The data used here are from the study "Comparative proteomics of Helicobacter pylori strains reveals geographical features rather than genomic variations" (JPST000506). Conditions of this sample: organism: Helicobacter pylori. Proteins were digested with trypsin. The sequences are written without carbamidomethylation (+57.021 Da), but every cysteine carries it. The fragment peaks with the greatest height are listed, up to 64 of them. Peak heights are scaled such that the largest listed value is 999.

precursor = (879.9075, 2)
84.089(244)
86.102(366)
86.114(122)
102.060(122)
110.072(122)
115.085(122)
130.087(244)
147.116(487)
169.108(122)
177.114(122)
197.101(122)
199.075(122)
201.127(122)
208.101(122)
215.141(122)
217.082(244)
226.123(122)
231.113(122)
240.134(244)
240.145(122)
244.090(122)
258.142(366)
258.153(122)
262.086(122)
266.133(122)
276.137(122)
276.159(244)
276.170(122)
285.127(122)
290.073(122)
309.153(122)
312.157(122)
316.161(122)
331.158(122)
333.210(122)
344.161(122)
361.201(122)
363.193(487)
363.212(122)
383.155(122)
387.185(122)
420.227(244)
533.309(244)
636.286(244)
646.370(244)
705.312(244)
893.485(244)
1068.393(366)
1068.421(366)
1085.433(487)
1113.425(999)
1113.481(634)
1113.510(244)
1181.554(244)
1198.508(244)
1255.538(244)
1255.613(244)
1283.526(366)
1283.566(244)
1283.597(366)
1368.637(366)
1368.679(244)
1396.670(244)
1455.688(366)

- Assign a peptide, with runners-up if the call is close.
  RGFSTSSTCEIGLSEK, confident, 99%

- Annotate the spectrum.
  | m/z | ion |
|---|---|
| 130.09 | y1-NH3+ |
| 147.12 | y1+ |
| 197.10 | b2-NH3+ |
| 258.14 | y2-H2O+ |
| 276.16 | y2+ |
| 333.21 | a3+ |
| 344.16 | b3-NH3+ |
| 361.20 | b3+ |
| 363.19 | y3+ |
| 533.31 | y5+ |
| 636.29 | b6+ |
| 646.37 | y6+ |
| 705.31 | b7-H2O+ |
| 1113.48 | b10+ |
| 1283.57 | b12+ |
| 1368.68 | a13+ |
| 1396.67 | b13+ |